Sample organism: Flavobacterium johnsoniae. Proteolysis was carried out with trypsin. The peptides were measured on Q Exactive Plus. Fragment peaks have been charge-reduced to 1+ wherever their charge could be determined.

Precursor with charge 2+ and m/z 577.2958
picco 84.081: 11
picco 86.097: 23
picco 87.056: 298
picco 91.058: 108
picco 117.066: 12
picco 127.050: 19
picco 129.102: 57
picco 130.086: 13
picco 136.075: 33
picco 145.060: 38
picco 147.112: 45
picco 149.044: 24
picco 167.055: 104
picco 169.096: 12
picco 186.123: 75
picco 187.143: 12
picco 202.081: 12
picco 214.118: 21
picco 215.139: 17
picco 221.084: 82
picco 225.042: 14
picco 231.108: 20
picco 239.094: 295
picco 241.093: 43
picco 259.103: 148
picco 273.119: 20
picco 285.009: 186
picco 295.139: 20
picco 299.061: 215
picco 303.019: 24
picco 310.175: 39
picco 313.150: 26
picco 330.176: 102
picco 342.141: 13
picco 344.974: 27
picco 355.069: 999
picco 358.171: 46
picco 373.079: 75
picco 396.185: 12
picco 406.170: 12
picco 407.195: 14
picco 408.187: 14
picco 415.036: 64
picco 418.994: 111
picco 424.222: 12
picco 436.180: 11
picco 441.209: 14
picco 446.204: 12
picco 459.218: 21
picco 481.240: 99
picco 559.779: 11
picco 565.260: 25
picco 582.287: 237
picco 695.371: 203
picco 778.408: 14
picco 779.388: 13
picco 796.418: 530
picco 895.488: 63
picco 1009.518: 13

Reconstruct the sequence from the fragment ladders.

The neutral mass of the precursor (m/z 577.2958, 2+) is 1152.577 Da.

Here is the y series, read from the C-terminus and starting from water plus a proton (19.018):
y1 147.112: +128.094 = K
y2 310.175: +163.063 = Y
y3 424.222: +114.047 = N
y4 481.240: +57.018 = G
y5 582.287: +101.047 = T
y6 695.371: +113.084 = L/I
y7 796.418: +101.047 = T
y8 895.488: +99.070 = V
From the final y ion to the full peptide (MH+): 258.10 = perhaps E + E

b ions, from the N-terminus, starting at a proton (1.007):
b2 145.060: +144.053 = possibly G + S
b3 259.103: +114.043 = N
b4 358.171: +99.068 = V
b5 459.218: +101.047 = T

These singly charged ions give only part of the sequence: [144.053]NVTLTGNYK. Mass does not tell L from I, so L stands for either.

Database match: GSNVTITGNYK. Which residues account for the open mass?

144.053: GS, 144.053 by calculation
Total: 1152.578 Da calculated, 1152.577 Da from the precursor.

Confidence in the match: 99%
Fragment assignments: immonium K-NH3 (84.08); immonium L/I (86.10); immonium N (87.06); a(2) (117.07); b(2)-H2O (127.05); y(1)-H2O (129.10); y(1)-NH3 (130.09); immonium Y (136.08); b(2) (145.06); y(1) (147.11); a(3) (231.11); b(3)-H2O (241.09); b(3) (259.10); internal TGN (273.12); y(2) (310.18); a(4) (330.18); b(4) (358.17); y(3)-NH3 (407.20); y(3) (424.22); internal TGNY (436.18); b(5)-H2O (441.21); b(5) (459.22); y(4) (481.24); y(5)-NH3 (565.26); y(5) (582.29); y(6) (695.37); y(7)-H2O (778.41); y(7)-NH3 (779.39); y(7) (796.42); y(8) (895.49)